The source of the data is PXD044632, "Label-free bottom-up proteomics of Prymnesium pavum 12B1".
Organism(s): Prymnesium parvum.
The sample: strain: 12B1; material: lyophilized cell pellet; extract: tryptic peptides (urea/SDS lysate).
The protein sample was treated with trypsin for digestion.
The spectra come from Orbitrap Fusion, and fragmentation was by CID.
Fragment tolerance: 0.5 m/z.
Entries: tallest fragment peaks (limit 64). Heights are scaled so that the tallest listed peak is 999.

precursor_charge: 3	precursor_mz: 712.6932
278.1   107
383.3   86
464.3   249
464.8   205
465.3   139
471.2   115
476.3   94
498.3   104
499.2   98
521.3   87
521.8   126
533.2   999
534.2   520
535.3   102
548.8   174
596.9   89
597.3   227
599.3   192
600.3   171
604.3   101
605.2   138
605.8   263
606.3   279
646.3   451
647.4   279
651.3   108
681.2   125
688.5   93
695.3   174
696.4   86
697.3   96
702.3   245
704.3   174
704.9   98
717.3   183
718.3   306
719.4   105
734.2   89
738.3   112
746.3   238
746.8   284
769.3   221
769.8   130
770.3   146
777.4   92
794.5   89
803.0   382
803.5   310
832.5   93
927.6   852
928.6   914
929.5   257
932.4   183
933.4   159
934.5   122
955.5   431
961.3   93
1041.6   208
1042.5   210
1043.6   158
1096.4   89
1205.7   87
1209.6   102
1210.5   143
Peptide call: KC[+57.0215]NPVIGYYNPLALGEEAK
Probability: 99%
Mass error: -6.7 ppm
Share of listed intensity explained: 32%
Cleavages seen: 8 of 18
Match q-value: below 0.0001
Peak assignments: y4 at 476.3; y5 at 533.2; y6 at 646.3; y7 at 717.3; y9 at 927.6; y9^2 at 464.3; y10 at 1041.6; y10^2 at 521.3; b5 at 599.3; b8 at 932.4; b10 at 1209.6; b10^2 at 605.2; b6-NH3 at 695.3; b7 or y14^2 at 769.3; b6-NH3 isotope at 696.4